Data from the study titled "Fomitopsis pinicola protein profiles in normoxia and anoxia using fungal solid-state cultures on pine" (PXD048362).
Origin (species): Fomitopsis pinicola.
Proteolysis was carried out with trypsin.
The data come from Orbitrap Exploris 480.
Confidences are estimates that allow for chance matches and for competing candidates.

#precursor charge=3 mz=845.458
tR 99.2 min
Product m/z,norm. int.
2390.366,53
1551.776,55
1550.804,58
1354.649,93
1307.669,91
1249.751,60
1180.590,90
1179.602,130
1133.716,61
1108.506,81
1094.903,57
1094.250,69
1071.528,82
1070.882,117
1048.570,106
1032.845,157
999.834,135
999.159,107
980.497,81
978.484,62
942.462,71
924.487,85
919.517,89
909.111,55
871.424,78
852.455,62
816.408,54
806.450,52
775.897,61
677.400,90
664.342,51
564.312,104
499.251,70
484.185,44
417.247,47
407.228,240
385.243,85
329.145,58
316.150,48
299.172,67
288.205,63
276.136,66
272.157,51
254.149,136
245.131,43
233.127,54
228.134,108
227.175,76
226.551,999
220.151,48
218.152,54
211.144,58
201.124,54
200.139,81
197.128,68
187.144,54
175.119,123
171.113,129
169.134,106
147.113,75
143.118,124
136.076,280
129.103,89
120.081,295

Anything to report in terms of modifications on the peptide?
Nope.

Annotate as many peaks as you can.
120.081 -> imm F, 175.119 -> y1, 254.149 -> b3-H2O, 272.157 -> b3, 288.205 -> y2, 385.243 -> b4, 417.247 -> y3, 564.312 -> y4, 677.400 -> y5, 919.517 -> y7, 1048.570 -> y8, 1179.602 -> y9, 1307.669 -> y10

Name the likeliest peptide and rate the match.
ATVLIETLPAAFQMEEILFELR - 98%